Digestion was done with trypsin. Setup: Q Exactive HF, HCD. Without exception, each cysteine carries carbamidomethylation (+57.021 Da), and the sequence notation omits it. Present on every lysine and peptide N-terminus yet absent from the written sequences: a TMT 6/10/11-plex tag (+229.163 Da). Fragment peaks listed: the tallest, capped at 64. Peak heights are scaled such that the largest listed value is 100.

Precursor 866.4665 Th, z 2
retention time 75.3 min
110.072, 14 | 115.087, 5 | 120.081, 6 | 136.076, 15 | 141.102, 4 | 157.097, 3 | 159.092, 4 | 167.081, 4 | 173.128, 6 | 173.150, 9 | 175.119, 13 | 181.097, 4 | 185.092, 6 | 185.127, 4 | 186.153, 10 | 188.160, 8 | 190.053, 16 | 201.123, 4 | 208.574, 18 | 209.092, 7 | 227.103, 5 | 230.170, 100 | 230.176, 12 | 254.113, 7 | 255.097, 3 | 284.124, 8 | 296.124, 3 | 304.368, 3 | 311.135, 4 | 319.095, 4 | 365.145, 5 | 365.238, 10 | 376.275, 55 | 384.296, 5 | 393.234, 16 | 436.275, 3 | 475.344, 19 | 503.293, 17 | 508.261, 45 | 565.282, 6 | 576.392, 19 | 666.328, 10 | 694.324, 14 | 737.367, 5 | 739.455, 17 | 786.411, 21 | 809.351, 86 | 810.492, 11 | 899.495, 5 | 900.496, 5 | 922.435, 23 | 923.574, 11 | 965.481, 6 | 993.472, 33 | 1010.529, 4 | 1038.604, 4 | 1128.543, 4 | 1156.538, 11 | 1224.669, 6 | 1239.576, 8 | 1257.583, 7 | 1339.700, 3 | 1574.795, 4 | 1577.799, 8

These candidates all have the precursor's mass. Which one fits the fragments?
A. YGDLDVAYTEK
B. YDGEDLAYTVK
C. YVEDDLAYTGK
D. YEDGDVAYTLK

Which one? B, YDGEDLAYTVK. The number of matched b and y ions is 4 for A, 18 for B, 3 for C and 7 for D.

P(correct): 99%
Peak identities: 230.170: tag ion, 809.351: b5, 376.275: y1, 508.261: b2, 993.472: b7, 922.435: b6, 475.344: y2, 576.392: y3, 739.455: y4, 393.234: b1, 136.076: imm(Y), 694.324: b4, 923.574: y6, 810.492: y5, 1156.538: b8, 365.238: a1, 666.328: a4, 1239.576: b9-18, 1257.583: b9, 565.282: b3, 965.481: a7, 1224.669: y9, 173.128: int TV-28, 1038.604: y7, 1128.543: a8, 201.123: int TV, 185.127: int LA, 1339.700: y10